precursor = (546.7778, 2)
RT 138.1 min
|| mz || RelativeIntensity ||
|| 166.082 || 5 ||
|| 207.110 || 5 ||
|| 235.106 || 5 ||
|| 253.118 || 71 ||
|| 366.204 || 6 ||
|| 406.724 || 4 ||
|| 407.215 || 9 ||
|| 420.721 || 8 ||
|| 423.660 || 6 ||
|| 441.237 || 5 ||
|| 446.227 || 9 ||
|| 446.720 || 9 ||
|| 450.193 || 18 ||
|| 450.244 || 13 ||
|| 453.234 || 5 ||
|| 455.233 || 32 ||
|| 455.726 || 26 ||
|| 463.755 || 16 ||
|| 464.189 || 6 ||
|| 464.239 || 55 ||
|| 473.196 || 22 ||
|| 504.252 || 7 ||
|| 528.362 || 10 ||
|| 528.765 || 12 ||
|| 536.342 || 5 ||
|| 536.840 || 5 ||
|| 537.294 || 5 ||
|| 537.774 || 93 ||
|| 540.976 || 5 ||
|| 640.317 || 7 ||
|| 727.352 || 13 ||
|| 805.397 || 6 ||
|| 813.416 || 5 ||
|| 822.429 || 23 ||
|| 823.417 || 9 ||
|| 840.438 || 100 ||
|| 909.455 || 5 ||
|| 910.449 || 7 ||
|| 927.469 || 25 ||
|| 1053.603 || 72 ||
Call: QLHNFSISF (secure, 99%)
Molecular formula: C51H73N13O14; Calculated monoisotopic mass: 1091.5400 Da; Intensity explained: 65%; Bonds covered: 4 of 8; Taxon: Homo sapiens; Residues whose order the peaks leave open: Q1-F5
Annotation:
253.118,y2+
366.204,y3+
453.234,y4+
640.317,b5+
727.352,b6+
840.438,b7+
420.721,b7++
927.469,b8+
464.239,b8++
235.106,y2-H2O+
822.429,b7-H2O+
823.417,b7-NH3+
909.455,b8-H2O+
910.449,b8-NH3+
455.233,b8-H2O++
455.726,b8-NH3++
537.774,prec-H2O++

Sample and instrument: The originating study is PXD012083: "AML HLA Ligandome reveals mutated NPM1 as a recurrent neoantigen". Sample source (organism): Homo sapiens. Conditions of this sample: material: peripheral blood mononuclear cells; clinical group: acute myeloid leukemia; extract: HLA-bound peptides (immunoprecipitation). Note that the peptides were measured with no protease digestion. Fragmentation | CID.